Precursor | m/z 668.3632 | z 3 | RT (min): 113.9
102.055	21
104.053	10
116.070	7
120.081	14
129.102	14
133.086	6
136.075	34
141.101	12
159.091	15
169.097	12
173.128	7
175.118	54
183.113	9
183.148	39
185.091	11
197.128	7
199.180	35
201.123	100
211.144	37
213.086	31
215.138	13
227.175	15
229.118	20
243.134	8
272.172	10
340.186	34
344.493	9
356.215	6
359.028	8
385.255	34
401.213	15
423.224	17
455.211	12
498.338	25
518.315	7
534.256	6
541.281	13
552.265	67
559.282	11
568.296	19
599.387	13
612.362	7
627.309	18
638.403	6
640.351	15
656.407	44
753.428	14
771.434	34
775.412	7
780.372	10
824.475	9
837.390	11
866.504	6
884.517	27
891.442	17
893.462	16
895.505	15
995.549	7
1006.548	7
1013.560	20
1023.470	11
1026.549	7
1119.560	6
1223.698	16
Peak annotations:
m/z 201.123: a2
m/z 552.265: int. PDPLE
m/z 175.118: y1
m/z 656.407: y6
m/z 340.186: int. PLE
m/z 771.434: y7
m/z 385.255: y3
m/z 884.517: y8
m/z 498.338: y4
m/z 102.055: Imm-E
m/z 229.118: b2
m/z 1013.560: y9
m/z 568.296: int. PLEID
m/z 423.224: int. LPDP
m/z 1223.698: y11
m/z 753.428: y7-18
m/z 599.387: y5
m/z 455.211: int. DPLE
m/z 780.372: b7
m/z 272.172: y2
m/z 995.549: y9-18
m/z 1119.560: b10
m/z 866.504: y8-18
m/z 638.403: y6-18
m/z 356.215: int. LEI
Match: DLPDPLEPLEIDGTLLPR
Confidence: 99%
Formula: C90H147N21O30; Precursor error: +2.7 ppm; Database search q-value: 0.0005; Neutral mass: 2002.068 Da; Specificity: one end was not made by the enzyme

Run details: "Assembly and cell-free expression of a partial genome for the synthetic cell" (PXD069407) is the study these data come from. A multicistronic plasmid carrying several genes relevant to a synthetic cell, forming a partial minimal genome, was expressed in the recombinant PURE cell-free system. Conditions of this sample: material: cell-free expression reaction (PURE system); time: 16 h at 37 °C; extract: tryptic digest. Protease used: trypsin. Mass spectrometer: Q Exactive.